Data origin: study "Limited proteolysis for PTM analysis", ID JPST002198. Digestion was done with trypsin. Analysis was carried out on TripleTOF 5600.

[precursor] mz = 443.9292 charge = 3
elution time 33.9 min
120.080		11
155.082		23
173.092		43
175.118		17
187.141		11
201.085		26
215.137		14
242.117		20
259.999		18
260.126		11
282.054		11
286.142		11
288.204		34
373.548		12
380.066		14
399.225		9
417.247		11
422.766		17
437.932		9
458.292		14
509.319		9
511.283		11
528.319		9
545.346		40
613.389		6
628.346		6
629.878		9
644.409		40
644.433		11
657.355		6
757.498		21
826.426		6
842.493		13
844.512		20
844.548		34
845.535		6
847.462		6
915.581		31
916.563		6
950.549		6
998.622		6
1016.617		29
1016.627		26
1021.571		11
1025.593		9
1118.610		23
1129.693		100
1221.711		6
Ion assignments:
173.092: a2
175.118: y1
201.085: b2
242.117: int. TAS-18
260.126: int. TAS
288.204: y2
417.247: y3
422.766: y7(2+)
437.932: parent-18(3+)
458.292: y8(2+)
528.319: y4-17
545.346: y4
629.878: y11(2+)
644.409: y5
757.498: y6
844.512: y7
1016.617: y9
1129.693: y10
Putative IDs:
- AEITASLVKELR | 0.99
Calculated mass: 1328.7664 Da
Precursor mass error: -0.4 ppm
Matched intensity: 56%
Backbone bonds with an ion: 11 of 11
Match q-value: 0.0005
Protein's organism: Escherichia coli
Precursor neutral mass: 1328.766 Da
Order taken from the database: none